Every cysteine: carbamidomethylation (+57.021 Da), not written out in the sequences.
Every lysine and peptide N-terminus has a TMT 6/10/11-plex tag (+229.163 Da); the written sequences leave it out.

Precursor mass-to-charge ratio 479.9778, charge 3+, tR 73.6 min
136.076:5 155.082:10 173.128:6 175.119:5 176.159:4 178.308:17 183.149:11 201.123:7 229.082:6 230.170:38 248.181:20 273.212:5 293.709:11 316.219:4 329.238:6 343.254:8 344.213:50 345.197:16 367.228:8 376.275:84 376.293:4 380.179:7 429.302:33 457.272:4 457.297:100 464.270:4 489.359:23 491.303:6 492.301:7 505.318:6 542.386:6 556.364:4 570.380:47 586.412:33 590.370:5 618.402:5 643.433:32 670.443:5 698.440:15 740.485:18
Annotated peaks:
376.275	y1
489.359	y2
586.412	y3
293.709	y3++
643.433	y4
740.485	y5
344.213	b1
457.297	b2
570.380	b3
698.440	b4
316.219	a1
429.302	a2
542.386	a3
670.443	a4
155.082	int(PG)
230.170	intact tag
Ranked matches:
1) NIIQPGPIK (almost certain)
Molecular formula: C61[13C]8H118N14[15N]2O16; Monoisotopic mass: 1436.9121 Da; Mass error: -0.4 ppm; Share of listed intensity explained: 74%; Source protein: 2,4-dienoyl-CoA reductase [(3E)-enoyl-CoA-producing], mitochondrial (Decr1, Q9CQ62); Observed mass: 1436.912 Da; Order taken from the database: none

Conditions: Sampled organism(s): Mus musculus. Sample conditions: material: jejunal tissue. Digestion enzyme: trypsin. The instrument in this experiment was Orbitrap Fusion Lumos; ions were fragmented by HCD.